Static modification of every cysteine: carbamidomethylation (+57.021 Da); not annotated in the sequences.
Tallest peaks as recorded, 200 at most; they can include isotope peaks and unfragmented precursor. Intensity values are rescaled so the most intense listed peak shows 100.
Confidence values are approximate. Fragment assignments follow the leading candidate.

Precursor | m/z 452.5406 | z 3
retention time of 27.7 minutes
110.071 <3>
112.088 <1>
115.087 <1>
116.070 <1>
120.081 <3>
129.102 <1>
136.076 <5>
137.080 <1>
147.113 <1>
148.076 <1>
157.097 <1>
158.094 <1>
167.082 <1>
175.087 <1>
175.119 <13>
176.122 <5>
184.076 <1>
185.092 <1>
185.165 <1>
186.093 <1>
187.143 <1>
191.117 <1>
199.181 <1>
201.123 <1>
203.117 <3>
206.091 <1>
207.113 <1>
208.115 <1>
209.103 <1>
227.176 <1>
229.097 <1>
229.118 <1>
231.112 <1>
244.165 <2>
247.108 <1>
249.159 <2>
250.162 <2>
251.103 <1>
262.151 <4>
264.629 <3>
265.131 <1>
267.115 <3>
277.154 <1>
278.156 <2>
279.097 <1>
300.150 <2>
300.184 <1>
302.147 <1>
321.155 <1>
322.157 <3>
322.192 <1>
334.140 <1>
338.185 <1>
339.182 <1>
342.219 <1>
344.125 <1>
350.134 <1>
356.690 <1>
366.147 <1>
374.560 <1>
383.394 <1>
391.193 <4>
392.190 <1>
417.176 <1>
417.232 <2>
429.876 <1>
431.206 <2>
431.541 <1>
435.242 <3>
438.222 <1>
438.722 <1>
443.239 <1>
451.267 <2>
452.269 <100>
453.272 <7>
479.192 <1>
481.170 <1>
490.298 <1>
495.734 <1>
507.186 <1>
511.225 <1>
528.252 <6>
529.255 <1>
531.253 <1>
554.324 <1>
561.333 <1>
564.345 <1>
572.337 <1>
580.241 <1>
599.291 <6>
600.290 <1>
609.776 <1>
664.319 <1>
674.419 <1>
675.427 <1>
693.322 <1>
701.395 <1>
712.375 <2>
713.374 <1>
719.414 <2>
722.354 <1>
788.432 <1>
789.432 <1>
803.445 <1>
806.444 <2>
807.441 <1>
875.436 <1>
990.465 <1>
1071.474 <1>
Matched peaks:
y1+ +R	175.12
y2+ +S	262.15
y3+ +E	391.19
y4+ +H	528.25
y4++	264.63
y5+ +A	599.29
y5++	300.15
y6+ +L	712.38
y6++	356.69
y7+ +Y	875.44
y7++	438.22
y8+ +D	990.47
y8++	495.73
y9++ +A	531.25
b3+ +M(+15.99)FA	366.15
b4+ +D	481.17
y1-NH3+	158.09
y4-NH3+	511.23
b2-CH4SO+	231.11
b3-CH4SO+	302.15
b4-CH4SO+	417.18
b5-CH4SO+	580.24
b6-CH4SO+	693.32
a2+	267.12
precursor-CH4SO+++	431.21
AH internal	209.10
YL-CO internal	249.16
DY-CO internal	251.10
YL internal	277.15
DY internal	279.10
FAD internal	334.14
ADY internal	350.13
imm H	110.07
imm R-NH3	112.09
imm F	120.08
imm Y	136.08
imm Y isotope	137.08
y4++ isotope	265.13
precursor-CH4SO+++ isotope	431.54
y7++ isotope	438.72
y4+ isotope	529.26
y5+ isotope	600.29
y6+ isotope	713.37
Possible sequences:
1) M(+15.99)FADYLAHESR (99%)
Calculated monoisotopic mass: 1354.5976 Da; Cleavages seen: 9 of 10; Protein's organism: Homo sapiens; Observed mass: 1354.600 Da

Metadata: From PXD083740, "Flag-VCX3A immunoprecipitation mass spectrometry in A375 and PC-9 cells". Organism: Homo sapiens. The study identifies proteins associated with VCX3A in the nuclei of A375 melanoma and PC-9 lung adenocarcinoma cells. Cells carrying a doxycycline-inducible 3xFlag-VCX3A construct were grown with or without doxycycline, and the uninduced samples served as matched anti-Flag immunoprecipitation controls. Experimental condition: material: nuclear extract; genotype: doxycycline-inducible 3xFlag-VCX3A; extract: anti-Flag immunoprecipitate. The protease here was trypsin. The fragmentation method was HCD, and the measurements were made on Q Exactive HF.